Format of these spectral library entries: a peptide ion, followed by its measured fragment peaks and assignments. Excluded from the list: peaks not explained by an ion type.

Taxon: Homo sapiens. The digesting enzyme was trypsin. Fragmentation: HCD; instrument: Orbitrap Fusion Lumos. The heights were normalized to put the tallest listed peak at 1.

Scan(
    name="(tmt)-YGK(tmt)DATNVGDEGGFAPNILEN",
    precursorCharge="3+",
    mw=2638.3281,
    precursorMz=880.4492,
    msms={120.080: (0.391, "immonium F"), 212.102: (0.473, "internal PN"), 230.170: (0.356, "tag ion"), 243.134: (0.095, "internal LE"), 244.092: (0.147, "y2-18"), 325.187: (0.328, "internal PNI"), 461.773: (0.208, "b4^2+"), 604.842: (0.173, "b7^2+"), 654.372: (0.146, "b8^2+"), 682.878: (0.136, "b9^2+"), 740.396: (0.553, "b10^2+"), 804.910: (0.214, "b11^2+"), 833.429: (0.189, "b12^2+"), 861.937: (1.000, "b13^2+"), 935.472: (0.812, "b14^2+"), 962.483: (0.090, "b15-17^2+"), 970.990: (0.790, "b15^2+"), 1076.536: (0.268, "b17^2+")}
)
ID confidence: firm